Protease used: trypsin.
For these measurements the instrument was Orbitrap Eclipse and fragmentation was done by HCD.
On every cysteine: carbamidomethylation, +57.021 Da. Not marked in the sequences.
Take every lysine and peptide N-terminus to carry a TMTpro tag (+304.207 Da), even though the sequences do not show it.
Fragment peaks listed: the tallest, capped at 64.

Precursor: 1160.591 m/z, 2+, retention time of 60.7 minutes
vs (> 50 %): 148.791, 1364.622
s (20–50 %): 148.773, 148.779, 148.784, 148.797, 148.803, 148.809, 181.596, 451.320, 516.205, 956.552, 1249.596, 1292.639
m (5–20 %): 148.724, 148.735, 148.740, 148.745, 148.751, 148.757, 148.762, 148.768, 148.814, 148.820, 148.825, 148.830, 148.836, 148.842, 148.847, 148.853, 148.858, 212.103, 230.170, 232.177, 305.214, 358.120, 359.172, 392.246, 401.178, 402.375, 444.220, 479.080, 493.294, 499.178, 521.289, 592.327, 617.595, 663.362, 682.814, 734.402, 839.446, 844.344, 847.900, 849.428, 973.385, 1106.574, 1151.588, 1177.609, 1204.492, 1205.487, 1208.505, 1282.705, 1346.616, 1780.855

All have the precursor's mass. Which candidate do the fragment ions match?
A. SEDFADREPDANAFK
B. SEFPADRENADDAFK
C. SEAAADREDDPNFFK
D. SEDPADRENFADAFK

Answer: C
Matched b and y ions: 3 for A, 3 for B, 11 for C and 3 for D.

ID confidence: 99%
Fragment assignments: 451.320 y1; 956.552 y5; 392.246 b1; 521.289 b2; 592.327 b3; 663.362 b4; 734.402 b5; 849.428 b6; 1249.596 b9; 1364.622 b10; 682.814 b10 2+; 1346.616 b10-H2O; 493.294 a2; 1151.588 precursor-H2O 2+; 359.172 internal PNF; 401.178 internal DRE; 516.205 internal DRED; 305.214 tag ion